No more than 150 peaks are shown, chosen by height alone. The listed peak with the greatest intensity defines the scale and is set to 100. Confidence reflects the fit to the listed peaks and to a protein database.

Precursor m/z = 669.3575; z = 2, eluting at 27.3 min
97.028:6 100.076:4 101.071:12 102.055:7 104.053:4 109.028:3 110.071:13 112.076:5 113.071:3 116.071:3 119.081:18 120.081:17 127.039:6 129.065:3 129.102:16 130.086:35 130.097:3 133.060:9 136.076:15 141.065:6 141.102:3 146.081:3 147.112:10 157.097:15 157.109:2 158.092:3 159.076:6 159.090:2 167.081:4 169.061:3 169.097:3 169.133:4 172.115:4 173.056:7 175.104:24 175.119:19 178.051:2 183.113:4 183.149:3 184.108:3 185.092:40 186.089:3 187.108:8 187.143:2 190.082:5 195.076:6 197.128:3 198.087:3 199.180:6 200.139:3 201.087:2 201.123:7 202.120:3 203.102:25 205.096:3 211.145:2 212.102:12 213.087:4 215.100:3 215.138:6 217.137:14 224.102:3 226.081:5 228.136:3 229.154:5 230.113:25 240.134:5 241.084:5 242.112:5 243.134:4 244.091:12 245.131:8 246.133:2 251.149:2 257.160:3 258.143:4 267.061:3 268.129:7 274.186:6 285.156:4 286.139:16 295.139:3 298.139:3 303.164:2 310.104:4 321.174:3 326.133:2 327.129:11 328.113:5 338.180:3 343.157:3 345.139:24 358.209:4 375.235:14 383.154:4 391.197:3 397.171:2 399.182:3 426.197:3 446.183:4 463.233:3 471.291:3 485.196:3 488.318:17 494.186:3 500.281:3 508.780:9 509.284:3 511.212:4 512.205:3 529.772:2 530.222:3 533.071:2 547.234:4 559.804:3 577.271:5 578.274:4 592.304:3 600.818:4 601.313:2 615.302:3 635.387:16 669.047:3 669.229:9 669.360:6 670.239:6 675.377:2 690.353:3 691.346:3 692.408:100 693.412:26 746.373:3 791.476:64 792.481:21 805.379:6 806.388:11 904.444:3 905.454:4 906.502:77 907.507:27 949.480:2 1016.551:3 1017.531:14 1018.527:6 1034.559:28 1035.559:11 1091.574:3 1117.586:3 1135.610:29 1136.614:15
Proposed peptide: TTTQDVGFLTVR (99%)
Mods: none
Matched intensity: 62%
Bonds covered: 10 of 11
Taxon: Plasmodium falciparum
Observed mass: 1336.700 Da
Residues whose order the peaks leave open: none
Marked peaks: 101.071 -> imm Q, 120.081 -> imm F, 129.102 -> int(VG-CO), 157.097 -> int(VG), 157.109 -> y1-H2O, 158.092 -> y1-NH3, 175.119 -> y1, 183.113 -> int(TV-H2O), 185.092 -> b2-H2O, 187.108 -> int(DV-CO), 187.143 -> int(LT-CO), 197.128 -> int(LT-H2O), 201.123 -> int(TV), 202.120 -> int(TQ-CO), 203.102 -> b2, 205.096 -> int(GF), 212.102 -> int(TQ-H2O), 215.100 -> int(DV), 215.138 -> int(LT), 230.113 -> int(TQ), 244.091 -> int(QD), 257.160 -> y2-NH3, 274.186 -> y2, 286.139 -> b3-H2O, 327.129 -> int(TQD-H2O), 345.139 -> int(TQD), 358.209 -> y3-NH3, 375.235 -> y3, 471.291 -> y4-NH3, 488.318 -> y4, 508.780 -> y9-H2O^2, 509.284 -> y9-H2O^2 iso1, 547.234 -> b5, 635.387 -> y5, 669.360 -> precursor^2, 675.377 -> y6-NH3, 692.408 -> y6, 693.412 -> y6 iso1, 791.476 -> y7, 792.481 -> y7 iso1, 906.502 -> y8, 907.507 -> y8 iso1, 1016.551 -> y9-H2O, 1017.531 -> y9-NH3, 1018.527 -> y9-NH3 iso1, 1034.559 -> y9, 1035.559 -> y9 iso1, 1135.610 -> y10, 1136.614 -> y10 iso1

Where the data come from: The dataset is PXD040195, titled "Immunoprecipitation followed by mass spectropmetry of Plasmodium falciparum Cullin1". The sample under study is from Plasmodium falciparum 3D7. The sample: material: parasite lysate (asexual erythrocytic stages); genotype: GFP-expressing control; treatment: GFP-Trap immunoprecipitation; time: asynchronous culture; medium: RPMI 1640-albumax with human erythrocytes; extract: GFP-Trap eluate, in-gel tryptic digest. Protein cleavage by trypsin. Instrument and fragmentation method: Q Exactive HF, HCD.